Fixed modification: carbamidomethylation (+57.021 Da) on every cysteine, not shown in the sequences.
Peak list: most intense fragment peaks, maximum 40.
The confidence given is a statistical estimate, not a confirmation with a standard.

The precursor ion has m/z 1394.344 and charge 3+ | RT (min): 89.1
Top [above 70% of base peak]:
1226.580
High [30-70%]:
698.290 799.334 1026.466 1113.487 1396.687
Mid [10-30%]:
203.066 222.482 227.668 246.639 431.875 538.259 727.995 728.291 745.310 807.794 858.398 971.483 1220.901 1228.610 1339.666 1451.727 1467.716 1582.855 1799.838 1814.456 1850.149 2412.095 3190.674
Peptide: QEGMEGLLGTLVQLLGSDDINVVTCAAGILSNLTCNNYK [strong, 90%]
Elemental formula: C177H294N48O62S3
Matched intensity: 72%
Bonds covered: 14 of 38
Taxon: Homo sapiens
Assigned peaks:
  538.259 y4
  698.290 y5
  799.334 y6
  1026.466 y8
  1113.487 y9
  1226.580 y10
  1339.666 y11
  1396.687 y12
  1467.716 y13
  1799.838 y16
  745.310 b7
  858.398 b8
  1228.610 b12
  1582.855 b15
  728.291 b7-17
  203.066 int SD

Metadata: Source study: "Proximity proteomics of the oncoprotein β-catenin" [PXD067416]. In terms of species, the sample is from Homo sapiens. Sample details: strain: HEK293T; material: cells, streptavidin pull-down of biotinylated proteins; treatment: biotin; dose: 500 µM biotin; time: 3 h biotin labelling; medium: DMEM with 10% fetal bovine serum. The peptides come from proteins digested with trypsin. Instrument: LTQ Orbitrap Velos, HCD.